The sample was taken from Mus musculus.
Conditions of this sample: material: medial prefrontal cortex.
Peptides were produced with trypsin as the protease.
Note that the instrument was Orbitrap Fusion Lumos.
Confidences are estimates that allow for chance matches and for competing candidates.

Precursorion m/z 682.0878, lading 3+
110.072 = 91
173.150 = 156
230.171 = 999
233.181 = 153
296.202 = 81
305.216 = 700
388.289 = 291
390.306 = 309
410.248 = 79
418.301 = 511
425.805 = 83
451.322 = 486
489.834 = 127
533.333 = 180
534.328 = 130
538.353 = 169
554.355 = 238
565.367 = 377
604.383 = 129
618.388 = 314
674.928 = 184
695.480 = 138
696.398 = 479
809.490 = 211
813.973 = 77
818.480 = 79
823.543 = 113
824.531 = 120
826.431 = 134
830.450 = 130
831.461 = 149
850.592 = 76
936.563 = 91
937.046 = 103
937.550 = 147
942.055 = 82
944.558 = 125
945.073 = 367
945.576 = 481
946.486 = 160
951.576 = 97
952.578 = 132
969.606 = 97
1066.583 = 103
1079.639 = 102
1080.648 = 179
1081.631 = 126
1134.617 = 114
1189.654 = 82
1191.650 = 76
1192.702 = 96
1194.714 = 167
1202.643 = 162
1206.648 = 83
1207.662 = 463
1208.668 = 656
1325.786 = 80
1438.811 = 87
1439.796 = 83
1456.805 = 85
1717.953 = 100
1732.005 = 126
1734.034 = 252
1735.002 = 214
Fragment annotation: [(305.22, "cleaved tag"), (390.31, "a1+"), (418.30, "b1+"), (425.81, "b2++"), (451.32, "y1+"), (489.83, "b3++"), (554.36, "b4++"), (565.37, "y2+"), (618.39, "b5++"), (674.93, "b6++"), (696.40, "y3+"), (809.49, "y4+"), (813.97, "y8++"), (850.59, "b2+"), (937.55, "y5+"), (1066.58, "y6+")]
Leading candidate: [TMTpro]-IK[TMTpro]QEQLMNK[TMTpro] (0.99)
Chemical formula: C72[13C]21H161N17[15N]6O24S
Calculated monoisotopic mass: 2043.2332 Da
Mass error: +4.1 ppm
Share of listed intensity explained: 35%
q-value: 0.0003
Protein's organism: Mus musculus
Residues whose order the peaks leave open: none